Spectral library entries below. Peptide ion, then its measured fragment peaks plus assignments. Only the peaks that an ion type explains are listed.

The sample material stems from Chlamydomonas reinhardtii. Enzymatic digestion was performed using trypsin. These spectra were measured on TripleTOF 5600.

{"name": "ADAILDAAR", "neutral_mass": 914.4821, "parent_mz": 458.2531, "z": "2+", "ions": [[187.070,67,"b2"],[317.192,33,"y3"],[329.700,33,"y6^2+"],[432.217,33,"y4"],[449.239,33,"precursor-H2O^2+"],[545.302,100,"y5"],[658.381,67,"y6"],[729.427,33,"y7"]]}
Match confidence: 98%

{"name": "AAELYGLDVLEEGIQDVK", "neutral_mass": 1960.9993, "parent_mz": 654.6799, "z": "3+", "ions": [[143.083,100,"b2"],[147.111,50,"y1"],[228.170,50,"y2-H2O"],[272.123,50,"b3"],[361.203,50,"y3"],[489.270,50,"y4"],[548.269,100,"b5"],[659.376,100,"y6"],[770.398,100,"y7-H2O"],[771.382,50,"y7-NH3"],[788.418,50,"y7"],[789.422,50,"y14^2+"],[833.405,50,"b8"],[917.463,100,"y8"],[932.487,50,"b9"]]}
Match confidence: 99%

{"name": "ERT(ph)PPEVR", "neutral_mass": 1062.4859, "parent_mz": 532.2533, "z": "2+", "ions": [[175.121,6,"y1"],[268.138,6,"b2-H2O"],[269.120,6,"b2-NH3"],[274.186,56,"y2"],[286.153,6,"b2"],[338.125,6,"internal-RT(ph)"],[369.185,44,"b3-H3PO4"],[418.737,6,"y7-H3PO4^2+"],[449.157,25,"b3-H2O"],[467.169,19,"b3"],[483.256,69,"y4-NH3"],[483.266,69,"precursor-H3PO4^2+"],[500.279,12,"y4"],[523.243,75,"precursor-H2O^2+"],[523.738,12,"precursor-NH3^2+"],[597.335,100,"y5"],[680.374,12,"y6-H3PO4"],[692.332,12,"b6-H3PO4"],[790.312,12,"b6"]]}
Match confidence: 99%